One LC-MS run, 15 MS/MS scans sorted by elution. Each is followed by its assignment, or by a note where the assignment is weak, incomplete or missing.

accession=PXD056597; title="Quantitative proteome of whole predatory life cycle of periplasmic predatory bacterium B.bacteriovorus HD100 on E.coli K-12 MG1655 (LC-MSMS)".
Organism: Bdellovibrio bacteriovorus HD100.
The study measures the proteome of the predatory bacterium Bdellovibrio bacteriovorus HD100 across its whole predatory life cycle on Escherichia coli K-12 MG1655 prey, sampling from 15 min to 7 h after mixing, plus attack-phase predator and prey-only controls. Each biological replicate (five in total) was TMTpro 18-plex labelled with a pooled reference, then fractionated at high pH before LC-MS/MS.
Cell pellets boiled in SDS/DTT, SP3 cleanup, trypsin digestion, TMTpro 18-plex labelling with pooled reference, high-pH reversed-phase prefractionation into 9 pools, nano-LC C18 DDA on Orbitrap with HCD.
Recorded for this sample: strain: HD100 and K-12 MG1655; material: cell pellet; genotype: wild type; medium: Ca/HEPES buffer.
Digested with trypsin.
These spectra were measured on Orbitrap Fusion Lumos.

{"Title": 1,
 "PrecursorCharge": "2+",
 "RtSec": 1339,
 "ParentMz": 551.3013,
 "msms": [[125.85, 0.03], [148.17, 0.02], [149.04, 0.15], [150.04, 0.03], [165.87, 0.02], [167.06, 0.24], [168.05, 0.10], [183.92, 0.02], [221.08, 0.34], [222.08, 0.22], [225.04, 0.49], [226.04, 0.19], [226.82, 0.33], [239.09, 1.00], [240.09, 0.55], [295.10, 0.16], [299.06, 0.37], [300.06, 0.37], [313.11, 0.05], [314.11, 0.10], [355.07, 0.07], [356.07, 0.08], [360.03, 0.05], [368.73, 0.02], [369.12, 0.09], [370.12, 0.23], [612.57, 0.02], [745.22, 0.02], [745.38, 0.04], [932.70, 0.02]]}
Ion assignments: -
Proposed sequence: unknown

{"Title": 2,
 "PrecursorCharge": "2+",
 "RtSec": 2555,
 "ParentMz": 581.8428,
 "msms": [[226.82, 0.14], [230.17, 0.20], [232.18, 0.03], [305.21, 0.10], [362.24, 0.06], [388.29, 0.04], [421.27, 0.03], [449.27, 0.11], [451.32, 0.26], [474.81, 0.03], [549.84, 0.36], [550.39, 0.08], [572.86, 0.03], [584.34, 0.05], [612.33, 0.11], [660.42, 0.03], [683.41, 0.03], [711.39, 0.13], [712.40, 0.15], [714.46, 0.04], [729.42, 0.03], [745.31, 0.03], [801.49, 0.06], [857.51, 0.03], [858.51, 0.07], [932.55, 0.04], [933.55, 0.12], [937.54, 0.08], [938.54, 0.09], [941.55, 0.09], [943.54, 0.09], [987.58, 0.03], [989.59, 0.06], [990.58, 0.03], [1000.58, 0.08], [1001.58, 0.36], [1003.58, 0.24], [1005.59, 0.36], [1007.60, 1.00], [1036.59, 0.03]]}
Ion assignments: -
Proposed sequence: none found

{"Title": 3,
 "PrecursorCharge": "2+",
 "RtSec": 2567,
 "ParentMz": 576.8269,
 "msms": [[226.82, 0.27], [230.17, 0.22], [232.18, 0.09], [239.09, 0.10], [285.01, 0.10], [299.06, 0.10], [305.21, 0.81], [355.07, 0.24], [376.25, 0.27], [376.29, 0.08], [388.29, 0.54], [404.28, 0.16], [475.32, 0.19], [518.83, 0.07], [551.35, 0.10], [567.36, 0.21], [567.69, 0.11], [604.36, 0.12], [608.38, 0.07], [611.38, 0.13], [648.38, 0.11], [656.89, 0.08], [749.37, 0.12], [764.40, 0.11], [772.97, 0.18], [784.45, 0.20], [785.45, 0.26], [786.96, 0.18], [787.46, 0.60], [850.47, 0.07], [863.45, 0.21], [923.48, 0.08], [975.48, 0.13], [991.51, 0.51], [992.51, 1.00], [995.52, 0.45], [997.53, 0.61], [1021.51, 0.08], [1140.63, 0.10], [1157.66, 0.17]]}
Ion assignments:
- 749.37: y6
- 404.28: b1 +[TMTpro]-V
- 551.35: b2 +F
- 608.38: b3 +G
- 850.47: b5 +NQ
- 376.29: a1
- 305.21: intact tag
Proposed sequence: [TMTpro]-VFGNQQR
Confidence: tentative, 60%

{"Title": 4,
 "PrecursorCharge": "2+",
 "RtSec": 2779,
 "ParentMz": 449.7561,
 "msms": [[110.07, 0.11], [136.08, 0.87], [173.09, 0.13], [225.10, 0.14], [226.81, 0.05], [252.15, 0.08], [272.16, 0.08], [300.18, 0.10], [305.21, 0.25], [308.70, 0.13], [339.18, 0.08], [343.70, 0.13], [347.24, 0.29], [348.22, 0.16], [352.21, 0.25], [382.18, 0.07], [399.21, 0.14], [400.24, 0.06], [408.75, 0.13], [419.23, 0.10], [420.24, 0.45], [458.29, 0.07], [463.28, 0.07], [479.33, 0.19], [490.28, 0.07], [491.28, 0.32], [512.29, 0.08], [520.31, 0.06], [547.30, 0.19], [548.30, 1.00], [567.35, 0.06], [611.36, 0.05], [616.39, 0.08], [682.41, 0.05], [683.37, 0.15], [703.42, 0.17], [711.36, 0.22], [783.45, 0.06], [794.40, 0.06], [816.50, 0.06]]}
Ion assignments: -
Proposed sequence: no confident match

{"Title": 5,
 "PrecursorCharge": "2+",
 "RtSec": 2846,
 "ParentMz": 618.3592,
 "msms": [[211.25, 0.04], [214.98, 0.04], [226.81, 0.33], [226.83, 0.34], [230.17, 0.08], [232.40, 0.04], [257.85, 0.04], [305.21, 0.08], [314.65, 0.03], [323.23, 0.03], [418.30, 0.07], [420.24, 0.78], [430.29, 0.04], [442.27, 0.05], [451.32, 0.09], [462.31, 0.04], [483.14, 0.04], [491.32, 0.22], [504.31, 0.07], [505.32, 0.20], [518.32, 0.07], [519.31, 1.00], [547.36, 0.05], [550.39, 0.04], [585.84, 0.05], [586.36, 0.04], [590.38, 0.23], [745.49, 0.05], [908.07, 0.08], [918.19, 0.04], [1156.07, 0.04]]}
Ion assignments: -
Proposed sequence: not identified

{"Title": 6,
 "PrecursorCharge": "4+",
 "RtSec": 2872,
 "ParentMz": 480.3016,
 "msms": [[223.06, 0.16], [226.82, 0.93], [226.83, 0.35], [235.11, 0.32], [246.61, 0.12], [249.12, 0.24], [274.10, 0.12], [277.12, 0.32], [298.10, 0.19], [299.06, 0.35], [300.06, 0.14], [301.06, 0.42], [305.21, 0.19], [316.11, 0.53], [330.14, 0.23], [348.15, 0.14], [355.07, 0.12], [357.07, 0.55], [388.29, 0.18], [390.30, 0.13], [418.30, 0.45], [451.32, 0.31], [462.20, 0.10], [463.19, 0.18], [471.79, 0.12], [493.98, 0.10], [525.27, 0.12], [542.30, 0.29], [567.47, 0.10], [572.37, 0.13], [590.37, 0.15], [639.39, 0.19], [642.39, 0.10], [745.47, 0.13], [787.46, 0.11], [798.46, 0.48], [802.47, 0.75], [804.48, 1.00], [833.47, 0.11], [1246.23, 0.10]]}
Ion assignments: -
Proposed sequence: no confident match

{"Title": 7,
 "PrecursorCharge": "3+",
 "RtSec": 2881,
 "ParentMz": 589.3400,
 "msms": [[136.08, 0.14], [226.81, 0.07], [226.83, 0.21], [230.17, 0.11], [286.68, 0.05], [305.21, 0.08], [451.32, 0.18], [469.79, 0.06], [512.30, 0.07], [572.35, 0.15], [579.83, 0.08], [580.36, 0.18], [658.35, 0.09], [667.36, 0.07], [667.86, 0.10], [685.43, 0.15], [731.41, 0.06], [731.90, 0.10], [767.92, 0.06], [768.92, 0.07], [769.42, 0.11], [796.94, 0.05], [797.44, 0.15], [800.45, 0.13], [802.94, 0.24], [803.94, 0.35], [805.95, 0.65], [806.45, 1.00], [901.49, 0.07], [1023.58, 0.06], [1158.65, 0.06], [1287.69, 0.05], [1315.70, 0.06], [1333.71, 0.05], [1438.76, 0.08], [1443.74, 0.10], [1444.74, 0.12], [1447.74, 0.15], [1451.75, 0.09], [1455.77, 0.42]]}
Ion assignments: -
Proposed sequence: none found

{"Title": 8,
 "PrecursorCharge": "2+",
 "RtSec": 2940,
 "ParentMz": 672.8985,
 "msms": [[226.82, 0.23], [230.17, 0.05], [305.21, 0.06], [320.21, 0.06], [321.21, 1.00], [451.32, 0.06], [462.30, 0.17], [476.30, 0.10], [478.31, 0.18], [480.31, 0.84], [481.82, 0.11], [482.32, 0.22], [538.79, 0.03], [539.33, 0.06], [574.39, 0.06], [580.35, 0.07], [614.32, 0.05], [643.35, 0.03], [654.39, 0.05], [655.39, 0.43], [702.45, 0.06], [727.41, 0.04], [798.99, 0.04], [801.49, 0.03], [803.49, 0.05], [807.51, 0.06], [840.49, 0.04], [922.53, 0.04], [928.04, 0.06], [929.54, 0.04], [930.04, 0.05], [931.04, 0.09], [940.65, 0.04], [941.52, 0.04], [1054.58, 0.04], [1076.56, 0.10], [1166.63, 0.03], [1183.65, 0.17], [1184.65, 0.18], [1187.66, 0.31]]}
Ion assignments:
- 643.35: y6
- 941.52: y9 +LAN
- 702.45: b4
- 305.21: intact tag
Proposed sequence: [TMTpro]-VLANPNVASR
Confidence: tentative, 40%

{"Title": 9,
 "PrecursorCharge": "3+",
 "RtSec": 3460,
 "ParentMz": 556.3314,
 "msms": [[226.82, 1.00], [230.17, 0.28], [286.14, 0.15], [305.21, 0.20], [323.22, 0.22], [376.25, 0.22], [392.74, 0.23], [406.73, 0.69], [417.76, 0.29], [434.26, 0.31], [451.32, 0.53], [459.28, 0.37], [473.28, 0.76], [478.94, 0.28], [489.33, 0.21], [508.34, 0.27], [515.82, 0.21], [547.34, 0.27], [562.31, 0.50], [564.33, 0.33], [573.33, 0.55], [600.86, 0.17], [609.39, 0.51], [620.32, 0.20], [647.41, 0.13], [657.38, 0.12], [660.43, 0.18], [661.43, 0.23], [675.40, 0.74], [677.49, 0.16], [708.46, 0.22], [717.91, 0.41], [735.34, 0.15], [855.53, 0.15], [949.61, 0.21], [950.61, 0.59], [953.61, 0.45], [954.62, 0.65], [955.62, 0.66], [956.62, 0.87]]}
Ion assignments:
- 451.32: y1 +K[TMTpro]
- 508.34: y2 +G
- 609.39: y3 +T
- 708.46: y4 +V
- 855.53: y5 +F
- 562.31: b2 +[TMTpro]-QE
- 675.40: b3 +I
- 406.73: b4^2 +H
- 647.41: a3
- 305.21: intact tag
Proposed sequence: [TMTpro]-QEIHFVTGK[TMTpro]
Confidence: firm, 98%
Bond coverage: 7 of 8
Source protein: arsenite-transporting ATPase (Bd3763, Q6MH02)

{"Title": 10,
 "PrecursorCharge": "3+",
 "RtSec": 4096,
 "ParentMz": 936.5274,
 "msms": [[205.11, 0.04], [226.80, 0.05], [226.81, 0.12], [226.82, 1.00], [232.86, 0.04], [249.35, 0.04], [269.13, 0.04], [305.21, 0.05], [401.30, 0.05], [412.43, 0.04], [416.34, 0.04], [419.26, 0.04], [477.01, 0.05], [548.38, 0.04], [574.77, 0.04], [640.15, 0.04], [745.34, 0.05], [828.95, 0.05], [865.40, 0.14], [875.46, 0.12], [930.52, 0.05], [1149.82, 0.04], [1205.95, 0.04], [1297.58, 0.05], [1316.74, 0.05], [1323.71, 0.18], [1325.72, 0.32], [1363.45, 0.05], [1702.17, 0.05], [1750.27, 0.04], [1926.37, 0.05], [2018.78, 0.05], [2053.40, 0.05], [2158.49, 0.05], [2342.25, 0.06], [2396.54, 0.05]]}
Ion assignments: -
Proposed sequence: unknown

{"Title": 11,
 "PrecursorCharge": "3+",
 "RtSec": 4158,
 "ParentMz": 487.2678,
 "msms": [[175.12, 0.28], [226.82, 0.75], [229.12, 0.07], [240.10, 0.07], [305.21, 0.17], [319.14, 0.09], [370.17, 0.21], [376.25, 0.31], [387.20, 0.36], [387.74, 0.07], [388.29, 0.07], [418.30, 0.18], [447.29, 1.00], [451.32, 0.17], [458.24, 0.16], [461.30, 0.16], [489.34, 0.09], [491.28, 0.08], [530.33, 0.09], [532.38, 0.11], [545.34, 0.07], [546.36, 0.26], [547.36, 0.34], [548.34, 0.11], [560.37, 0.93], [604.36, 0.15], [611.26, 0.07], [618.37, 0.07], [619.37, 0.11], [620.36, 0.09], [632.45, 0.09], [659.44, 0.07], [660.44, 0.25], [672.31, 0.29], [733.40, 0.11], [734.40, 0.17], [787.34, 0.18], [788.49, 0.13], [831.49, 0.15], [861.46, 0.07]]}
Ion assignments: -
Proposed sequence: unknown

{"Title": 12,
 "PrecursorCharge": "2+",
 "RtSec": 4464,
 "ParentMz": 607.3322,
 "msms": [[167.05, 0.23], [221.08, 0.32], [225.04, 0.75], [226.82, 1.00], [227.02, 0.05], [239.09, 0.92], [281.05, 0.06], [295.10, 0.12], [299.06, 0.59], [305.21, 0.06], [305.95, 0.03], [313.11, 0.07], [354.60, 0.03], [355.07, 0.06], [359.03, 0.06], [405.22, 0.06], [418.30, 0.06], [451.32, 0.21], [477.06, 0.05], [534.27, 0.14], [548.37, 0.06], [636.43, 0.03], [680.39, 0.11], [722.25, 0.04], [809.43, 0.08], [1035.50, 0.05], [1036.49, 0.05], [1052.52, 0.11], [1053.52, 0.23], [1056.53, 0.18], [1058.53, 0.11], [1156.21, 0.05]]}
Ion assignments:
- 405.22: y3 +MVR
- 534.27: y4 +E
- 418.30: b1 +[TMTpro]-I
- 680.39: b3 +FD
- 809.43: b4 +E
- 305.21: intact tag
Proposed sequence: [TMTpro]-IFDEMVR
Confidence: speculative, 30%

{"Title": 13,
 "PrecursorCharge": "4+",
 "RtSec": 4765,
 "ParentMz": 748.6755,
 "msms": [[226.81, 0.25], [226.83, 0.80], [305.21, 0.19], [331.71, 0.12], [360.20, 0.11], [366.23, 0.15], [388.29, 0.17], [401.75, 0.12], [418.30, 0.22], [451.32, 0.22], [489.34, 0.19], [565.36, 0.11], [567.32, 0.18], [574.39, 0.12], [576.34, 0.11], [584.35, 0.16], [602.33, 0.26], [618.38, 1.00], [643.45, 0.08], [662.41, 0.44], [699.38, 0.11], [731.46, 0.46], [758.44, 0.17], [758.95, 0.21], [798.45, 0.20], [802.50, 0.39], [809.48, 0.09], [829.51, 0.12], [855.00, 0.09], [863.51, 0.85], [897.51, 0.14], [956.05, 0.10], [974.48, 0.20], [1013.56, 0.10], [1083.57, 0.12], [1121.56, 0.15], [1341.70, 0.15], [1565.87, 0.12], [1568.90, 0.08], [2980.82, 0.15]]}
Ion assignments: -
Proposed sequence: not identified

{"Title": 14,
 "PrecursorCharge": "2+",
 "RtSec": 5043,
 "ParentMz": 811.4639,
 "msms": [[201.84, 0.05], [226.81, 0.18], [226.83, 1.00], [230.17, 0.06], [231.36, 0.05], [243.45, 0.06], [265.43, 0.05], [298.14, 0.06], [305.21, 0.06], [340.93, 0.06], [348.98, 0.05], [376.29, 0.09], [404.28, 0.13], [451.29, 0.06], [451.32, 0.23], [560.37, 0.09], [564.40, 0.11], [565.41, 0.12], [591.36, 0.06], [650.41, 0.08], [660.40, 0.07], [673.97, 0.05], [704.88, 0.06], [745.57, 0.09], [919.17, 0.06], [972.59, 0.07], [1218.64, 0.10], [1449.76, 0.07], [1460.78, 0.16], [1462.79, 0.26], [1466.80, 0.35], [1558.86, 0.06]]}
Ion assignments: -
Proposed sequence: not identified

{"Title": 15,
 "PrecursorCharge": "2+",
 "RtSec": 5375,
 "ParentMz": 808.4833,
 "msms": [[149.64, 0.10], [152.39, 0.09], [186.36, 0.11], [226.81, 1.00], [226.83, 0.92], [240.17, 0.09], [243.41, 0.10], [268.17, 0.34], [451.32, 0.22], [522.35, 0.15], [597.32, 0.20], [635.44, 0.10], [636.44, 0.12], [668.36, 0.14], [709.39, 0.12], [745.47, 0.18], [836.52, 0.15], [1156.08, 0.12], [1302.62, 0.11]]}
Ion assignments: -
Proposed sequence: unknown